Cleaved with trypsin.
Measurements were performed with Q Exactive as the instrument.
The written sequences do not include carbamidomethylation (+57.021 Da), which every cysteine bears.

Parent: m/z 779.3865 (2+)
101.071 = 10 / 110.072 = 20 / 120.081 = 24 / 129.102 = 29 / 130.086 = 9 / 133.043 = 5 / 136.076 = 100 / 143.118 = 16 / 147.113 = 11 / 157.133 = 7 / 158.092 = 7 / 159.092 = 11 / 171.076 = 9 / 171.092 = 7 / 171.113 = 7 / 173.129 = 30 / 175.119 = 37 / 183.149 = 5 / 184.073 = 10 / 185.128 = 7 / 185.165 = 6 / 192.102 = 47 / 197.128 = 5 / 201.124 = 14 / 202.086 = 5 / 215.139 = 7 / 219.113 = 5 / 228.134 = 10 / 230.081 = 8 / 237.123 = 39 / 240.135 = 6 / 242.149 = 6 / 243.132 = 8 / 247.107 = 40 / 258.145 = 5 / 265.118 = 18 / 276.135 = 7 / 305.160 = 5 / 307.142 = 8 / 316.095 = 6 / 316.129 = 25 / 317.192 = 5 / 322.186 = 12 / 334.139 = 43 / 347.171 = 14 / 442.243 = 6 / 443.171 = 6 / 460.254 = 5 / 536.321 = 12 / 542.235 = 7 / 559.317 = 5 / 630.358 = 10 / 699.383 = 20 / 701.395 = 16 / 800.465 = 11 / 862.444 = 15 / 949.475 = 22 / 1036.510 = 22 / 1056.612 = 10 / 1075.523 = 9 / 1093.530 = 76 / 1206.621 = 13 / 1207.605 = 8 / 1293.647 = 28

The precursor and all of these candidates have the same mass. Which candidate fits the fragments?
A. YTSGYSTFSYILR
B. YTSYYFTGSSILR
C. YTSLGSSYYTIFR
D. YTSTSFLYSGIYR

C = YTSLGSSYYTIFR. b and y ions with a match: 4 for A, 4 for B, 11 for C and 4 for D.

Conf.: 0.99
Assignments:
| m/z | ion |
|---|---|
| 120.081 | F immonium |
| 136.076 | Y immonium |
| 143.118 | internal-LG-CO |
| 158.092 | y1-NH3 |
| 171.113 | internal-LG |
| 173.129 | internal-SL-CO |
| 175.119 | y1 |
| 197.128 | internal-TI-H2O |
| 201.124 | internal-SL |
| 215.139 | internal-TI |
| 237.123 | a2 |
| 240.135 | internal-SLG-H2O |
| 247.107 | b2-H2O |
| 258.145 | internal-SLG |
| 265.118 | b2 |
| 305.160 | y2-NH3 |
| 322.186 | y2 |
| 334.139 | b3-H2O |
| 536.321 | y4 |
| 699.383 | y5 |
| 862.444 | y6 |
| 949.475 | y7 |
| 1036.510 | y8 |
| 1075.523 | y9-H2O |
| 1093.530 | y9 |
| 1206.621 | y10 |
| 1293.647 | y11 |